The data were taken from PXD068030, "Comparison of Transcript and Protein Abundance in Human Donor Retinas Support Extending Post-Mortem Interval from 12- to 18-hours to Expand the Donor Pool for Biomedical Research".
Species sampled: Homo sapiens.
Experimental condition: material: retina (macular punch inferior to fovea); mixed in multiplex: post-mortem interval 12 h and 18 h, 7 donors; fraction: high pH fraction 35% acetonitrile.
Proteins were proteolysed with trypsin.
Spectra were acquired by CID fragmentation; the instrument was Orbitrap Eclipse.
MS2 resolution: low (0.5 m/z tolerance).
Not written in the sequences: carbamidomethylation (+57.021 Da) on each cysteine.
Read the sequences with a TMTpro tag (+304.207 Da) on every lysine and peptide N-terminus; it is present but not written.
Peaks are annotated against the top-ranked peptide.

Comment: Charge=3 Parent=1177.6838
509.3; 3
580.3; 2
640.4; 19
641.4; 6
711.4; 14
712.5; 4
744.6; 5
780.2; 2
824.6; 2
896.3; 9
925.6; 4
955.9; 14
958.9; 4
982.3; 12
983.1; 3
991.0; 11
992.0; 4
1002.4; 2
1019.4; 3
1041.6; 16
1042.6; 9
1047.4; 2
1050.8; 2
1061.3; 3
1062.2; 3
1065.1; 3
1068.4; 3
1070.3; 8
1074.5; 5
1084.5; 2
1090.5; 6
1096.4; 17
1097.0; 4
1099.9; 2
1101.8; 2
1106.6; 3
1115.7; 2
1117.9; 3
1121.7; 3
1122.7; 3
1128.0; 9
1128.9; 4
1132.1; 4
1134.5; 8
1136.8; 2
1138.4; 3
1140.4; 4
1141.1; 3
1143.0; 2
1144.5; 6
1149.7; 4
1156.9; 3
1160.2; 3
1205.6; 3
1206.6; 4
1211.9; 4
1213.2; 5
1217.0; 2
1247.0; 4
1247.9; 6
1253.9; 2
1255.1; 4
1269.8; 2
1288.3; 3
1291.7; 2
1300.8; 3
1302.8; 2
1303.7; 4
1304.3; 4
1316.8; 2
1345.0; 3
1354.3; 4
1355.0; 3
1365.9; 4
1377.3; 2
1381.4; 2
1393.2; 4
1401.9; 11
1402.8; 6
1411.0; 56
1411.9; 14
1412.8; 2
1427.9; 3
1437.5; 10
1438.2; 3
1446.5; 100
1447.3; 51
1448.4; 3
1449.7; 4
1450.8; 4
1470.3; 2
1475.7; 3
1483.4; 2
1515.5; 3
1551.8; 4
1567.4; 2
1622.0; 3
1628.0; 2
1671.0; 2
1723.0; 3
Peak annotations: [(640.4, "y6"), (711.4, "y7"), (824.6, "y8"), (925.6, "y9"), (1449.7, "y14"), (1622.0, "y16"), (1723.0, "y17"), (955.9, "b12(2+)"), (991.0, "b13(2+)"), (1041.6, "b14(2+)"), (1070.3, "b15(2+)"), (1411.0, "b21(2+)"), (1446.5, "b22(2+)"), (1628.0, "b10-H2O"), (896.3, "b11-H2O(2+)"), (982.3, "b13-H2O(2+)"), (1401.9, "b21-H2O(2+)"), (1437.5, "b22-H2O(2+)"), (641.4, "y6 isotope"), (712.5, "y7 isotope"), (1450.8, "y14 isotope")]
Leading candidate: KPEIAQVIASYTATGPEQLTLAPGQLIL
Estimated confidence: 90%
PTMs: only the fixed ones
Mass error: +1.1 ppm
Bonds covered: 9 of 27
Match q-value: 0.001
Source protein: Intersectin-1 (ITSN1, Q15811)
Species: Homo sapiens
Peptide ends: one end was not made by the enzyme